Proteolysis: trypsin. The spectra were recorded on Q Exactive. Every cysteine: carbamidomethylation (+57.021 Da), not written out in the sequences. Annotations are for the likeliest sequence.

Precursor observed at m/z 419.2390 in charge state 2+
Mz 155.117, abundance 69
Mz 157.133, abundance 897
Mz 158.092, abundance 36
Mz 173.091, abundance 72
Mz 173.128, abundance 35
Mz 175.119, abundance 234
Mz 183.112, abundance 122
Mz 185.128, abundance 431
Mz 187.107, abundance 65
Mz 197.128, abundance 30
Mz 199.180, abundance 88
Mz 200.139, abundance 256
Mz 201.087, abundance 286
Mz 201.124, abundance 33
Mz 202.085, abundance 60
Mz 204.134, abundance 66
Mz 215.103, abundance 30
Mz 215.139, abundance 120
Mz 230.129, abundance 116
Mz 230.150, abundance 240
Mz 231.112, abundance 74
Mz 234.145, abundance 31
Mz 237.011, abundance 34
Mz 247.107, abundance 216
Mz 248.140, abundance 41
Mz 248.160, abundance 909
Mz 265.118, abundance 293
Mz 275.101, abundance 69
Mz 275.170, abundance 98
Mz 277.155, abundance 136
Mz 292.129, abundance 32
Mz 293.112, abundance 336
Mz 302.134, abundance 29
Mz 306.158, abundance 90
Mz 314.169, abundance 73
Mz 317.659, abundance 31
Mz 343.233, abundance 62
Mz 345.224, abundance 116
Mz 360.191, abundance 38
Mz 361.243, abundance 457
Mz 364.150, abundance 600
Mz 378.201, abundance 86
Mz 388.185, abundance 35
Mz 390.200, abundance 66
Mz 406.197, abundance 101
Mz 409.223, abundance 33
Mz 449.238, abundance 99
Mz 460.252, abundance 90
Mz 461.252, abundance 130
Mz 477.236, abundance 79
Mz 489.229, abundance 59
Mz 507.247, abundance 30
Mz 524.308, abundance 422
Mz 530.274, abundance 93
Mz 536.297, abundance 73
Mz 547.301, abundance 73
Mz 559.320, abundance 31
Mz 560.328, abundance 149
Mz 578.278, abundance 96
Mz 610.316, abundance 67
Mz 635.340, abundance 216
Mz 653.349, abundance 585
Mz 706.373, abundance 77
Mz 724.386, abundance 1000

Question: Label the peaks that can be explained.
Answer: 724.39 -> y(6) | 248.16 -> y(2) | 157.13 -> a(2) | 364.15 -> internal AEY | 653.35 -> y(5) | 361.24 -> y(3) | 185.13 -> b(2) | 524.31 -> y(4) | 293.11 -> internal EY | 265.12 -> internal EY-CO | 201.09 -> internal AE | 230.15 -> y(2)-H2O | 635.34 -> y(5)-H2O | 277.16 -> internal YL | 215.14 -> internal LT | 406.20 -> internal EYL | 449.24 -> a(4) | 378.20 -> internal YLT | 477.24 -> b(4) | 706.37 -> y(6)-H2O | 314.17 -> b(3) | 173.09 -> internal AE-CO | 275.10 -> internal EY-H2O | 343.23 -> y(3)-H2O | 360.19 -> internal YLT-H2O | 388.19 -> internal EYL-H2O | 507.25 -> internal EYLT | 197.13 -> internal LT-H2O

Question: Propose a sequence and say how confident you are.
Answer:
1. LAEYLTK (very high)